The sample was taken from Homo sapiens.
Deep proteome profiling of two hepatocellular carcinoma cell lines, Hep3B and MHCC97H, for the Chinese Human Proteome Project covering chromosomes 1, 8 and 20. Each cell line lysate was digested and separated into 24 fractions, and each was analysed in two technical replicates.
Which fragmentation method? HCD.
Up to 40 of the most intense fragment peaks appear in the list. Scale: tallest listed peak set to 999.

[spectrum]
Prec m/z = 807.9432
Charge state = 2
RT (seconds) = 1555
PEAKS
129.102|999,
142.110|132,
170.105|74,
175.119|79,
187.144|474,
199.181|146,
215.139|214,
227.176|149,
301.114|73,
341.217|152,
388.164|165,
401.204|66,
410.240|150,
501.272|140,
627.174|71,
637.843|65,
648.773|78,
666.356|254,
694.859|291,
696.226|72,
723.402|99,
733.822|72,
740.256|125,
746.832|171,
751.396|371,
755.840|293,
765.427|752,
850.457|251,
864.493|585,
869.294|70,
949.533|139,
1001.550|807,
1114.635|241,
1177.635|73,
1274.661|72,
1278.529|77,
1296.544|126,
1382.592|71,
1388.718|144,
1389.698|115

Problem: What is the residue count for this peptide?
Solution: 13 amino acid residues.

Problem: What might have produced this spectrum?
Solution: LLNC(cam)LHVVTLYNR (confidence 0.99)

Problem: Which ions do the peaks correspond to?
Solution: 175.119 is y1, 187.144 is int TL-CO, 199.181 is a2, 215.139 is int TL, 227.176 is b2, 341.217 is b3, 388.164 is int LNC(cam), 501.272 is y8(2+), 637.843 is y10(2+), 666.356 is y5, 694.859 is y11(2+), 751.396 is b6, 765.427 is y6, 850.457 is b7, 864.493 is y7, 949.533 is b8, 1001.550 is y8, 1114.635 is y9, 1274.661 is y10, 1388.718 is y11